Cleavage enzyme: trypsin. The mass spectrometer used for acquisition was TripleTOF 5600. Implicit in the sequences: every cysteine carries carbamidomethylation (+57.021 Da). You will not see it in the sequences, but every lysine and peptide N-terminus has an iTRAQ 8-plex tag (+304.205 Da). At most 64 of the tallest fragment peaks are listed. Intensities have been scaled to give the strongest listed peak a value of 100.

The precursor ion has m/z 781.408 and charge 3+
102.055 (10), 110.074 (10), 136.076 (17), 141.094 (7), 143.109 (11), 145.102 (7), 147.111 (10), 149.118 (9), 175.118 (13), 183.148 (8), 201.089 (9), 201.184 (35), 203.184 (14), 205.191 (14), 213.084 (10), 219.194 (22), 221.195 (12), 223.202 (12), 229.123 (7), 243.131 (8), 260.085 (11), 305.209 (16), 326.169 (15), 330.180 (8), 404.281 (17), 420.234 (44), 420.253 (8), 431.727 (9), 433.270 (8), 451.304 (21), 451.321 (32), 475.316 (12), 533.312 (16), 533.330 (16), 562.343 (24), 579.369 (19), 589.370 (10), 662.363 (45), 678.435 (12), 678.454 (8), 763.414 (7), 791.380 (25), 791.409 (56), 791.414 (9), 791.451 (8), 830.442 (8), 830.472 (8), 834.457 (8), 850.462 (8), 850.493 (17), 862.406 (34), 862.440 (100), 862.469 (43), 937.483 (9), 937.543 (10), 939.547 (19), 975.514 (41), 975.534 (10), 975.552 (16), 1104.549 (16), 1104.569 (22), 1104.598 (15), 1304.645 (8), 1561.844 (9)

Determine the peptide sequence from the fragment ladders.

The precursor at m/z 781.408 with charge 3+ has a neutral mass of 2341.202 Da.

y series, read from the C-terminus, beginning at water plus a proton (19.018):
y1 451.321: +432.303 = K(+304.21)
y2 579.369: +128.048 = Q
y3 678.454: +99.085 = V
y5 850.493: +172.039 = possibly D + G
y6 937.543: +87.050 = S
Remaining mass between the last y ion and MH+: 1404.67 = residues left unassigned

b ladder (N-terminus first), start = proton (1.007):
b1 420.234: +419.227 = D with the terminal +304.21
b2 533.330: +113.096 = L/I
b3 662.363: +129.033 = E
b4 791.409: +129.046 = E
b5 862.440: +71.031 = A
b6 975.534: +113.094 = L/I
b7 1104.569: +129.035 = E
b9 1304.645: +200.076 = possibly A + E

From b 1304.645, y 937.543 and the neutral mass: 101.03 = T

Combined: DLEEALE<gap 200.076>TS<gap 172.039>VQK. These steps give only the mass of each gap. Mass does not tell L from I, so L stands for either.

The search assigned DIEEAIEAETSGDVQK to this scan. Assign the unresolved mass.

The gap of 200.076 is AE, calculated 200.080.
The gap of 172.039 is GD, calculated 172.048.
Calculated mass 2341.211 Da; observed 2341.202 Da.

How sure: confident, 99%
Interpreted peaks: E immonium at 102.055; int. SGD at 260.085; b1 at 420.234; y1 at 451.321; b2 at 533.330; y2-17 at 562.343; y2 at 579.369; b3 at 662.363; y3 at 678.454; a4 at 763.414; b4 at 791.409; y5 at 850.493; b5 at 862.440; y6 at 937.543; b6 at 975.534; b7 at 1104.569; b9 at 1304.645